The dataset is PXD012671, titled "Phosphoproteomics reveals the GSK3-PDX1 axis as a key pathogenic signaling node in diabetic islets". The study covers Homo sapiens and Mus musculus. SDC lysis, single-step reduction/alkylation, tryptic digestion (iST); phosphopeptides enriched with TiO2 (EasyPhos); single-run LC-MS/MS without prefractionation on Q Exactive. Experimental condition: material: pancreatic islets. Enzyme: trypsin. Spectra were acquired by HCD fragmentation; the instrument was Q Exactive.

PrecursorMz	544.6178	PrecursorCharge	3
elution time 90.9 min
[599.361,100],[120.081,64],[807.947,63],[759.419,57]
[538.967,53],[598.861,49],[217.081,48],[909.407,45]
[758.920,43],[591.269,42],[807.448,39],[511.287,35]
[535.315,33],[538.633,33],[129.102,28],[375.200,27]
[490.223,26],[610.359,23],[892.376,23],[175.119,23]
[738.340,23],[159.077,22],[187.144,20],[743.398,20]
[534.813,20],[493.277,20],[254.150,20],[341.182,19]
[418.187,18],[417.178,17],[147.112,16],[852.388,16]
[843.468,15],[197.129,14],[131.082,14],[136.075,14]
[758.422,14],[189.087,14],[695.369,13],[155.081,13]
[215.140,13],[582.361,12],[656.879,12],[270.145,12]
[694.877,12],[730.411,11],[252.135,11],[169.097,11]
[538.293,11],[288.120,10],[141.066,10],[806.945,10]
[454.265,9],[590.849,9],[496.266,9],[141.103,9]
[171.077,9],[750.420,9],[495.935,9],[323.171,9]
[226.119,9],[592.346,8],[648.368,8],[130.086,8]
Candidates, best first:
  PATAIGVIGNFTDAER [firm]
Modified residues: none
Molecular formula: C71H114N20O24
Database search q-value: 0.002
Source protein: Kinesin-1 heavy chain (KIF5B, P33176)
Location: 403-418
Organism: Homo sapiens
Precursor neutral mass: 1630.832 Da
Residues whose order the peaks leave open: P1-A2, A14-E15
Peak labels: [(120.08, "Imm-F"), (141.10, "a2"), (169.10, "b2"), (175.12, "y1"), (252.14, "b3-H2O"), (270.15, "b3"), (288.12, "int. TDA"), (323.17, "b4-H2O"), (341.18, "b4"), (375.20, "y3"), (418.19, "y7-NH3++"), (454.27, "b5"), (490.22, "y4"), (493.28, "b6-H2O"), (511.29, "b6"), (582.36, "a7"), (591.27, "y5"), (592.35, "b7-H2O"), (610.36, "b7"), (738.34, "y6"), (852.39, "y7"), (892.38, "y8-NH3"), (909.41, "y8")]